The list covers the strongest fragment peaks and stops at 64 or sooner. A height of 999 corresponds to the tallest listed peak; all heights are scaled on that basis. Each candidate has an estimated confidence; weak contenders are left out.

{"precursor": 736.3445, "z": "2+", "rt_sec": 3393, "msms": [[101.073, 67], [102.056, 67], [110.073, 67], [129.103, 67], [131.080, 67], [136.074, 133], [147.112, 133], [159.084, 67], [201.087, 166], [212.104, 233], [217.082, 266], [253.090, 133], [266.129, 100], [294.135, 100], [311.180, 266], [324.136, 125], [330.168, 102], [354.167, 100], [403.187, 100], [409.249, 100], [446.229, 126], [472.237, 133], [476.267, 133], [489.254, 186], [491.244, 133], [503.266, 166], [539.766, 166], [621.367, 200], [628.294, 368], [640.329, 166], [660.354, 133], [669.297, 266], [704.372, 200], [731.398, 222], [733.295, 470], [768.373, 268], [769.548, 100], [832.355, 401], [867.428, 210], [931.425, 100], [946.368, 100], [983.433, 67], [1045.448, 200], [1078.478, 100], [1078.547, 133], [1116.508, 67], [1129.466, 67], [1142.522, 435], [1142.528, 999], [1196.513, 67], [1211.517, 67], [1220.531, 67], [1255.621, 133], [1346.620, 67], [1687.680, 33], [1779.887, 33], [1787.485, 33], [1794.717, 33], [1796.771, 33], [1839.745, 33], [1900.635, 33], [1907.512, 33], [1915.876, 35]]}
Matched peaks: {"y1 +K": 147.112, "y5": 733.295, "y6 +V": 832.355, "y7 +V": 931.425, "y9 +PN": 1142.522, "y10 +L": 1255.621, "b2 +TD": 217.082, "b3 +L": 330.168, "b6 +PNV": 640.329, "y1-H2O": 129.103, "y7-CH4SO": 867.428, "imm(E)": 102.056, "imm(Y)": 136.074}
Top candidate: TDLPNVVEM(ox)YM(ox)K
Certainty: 99%
Could also be: nothing close
Modifications: oxidation on M9 and oxidation on M11 | Theoretical neutral mass: 1470.6735 Da | Explained intensity: 28% | Bonds covered: 6 of 11 | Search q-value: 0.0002

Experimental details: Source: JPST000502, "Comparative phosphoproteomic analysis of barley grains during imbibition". Sample conditions: organism: Hordeum vulgare; strain: Golden Promise; material: embryo; extract: phosphopeptide enrichment (HAMMOC, titania). The protease used was trypsin. MS instrument: TripleTOF 5600.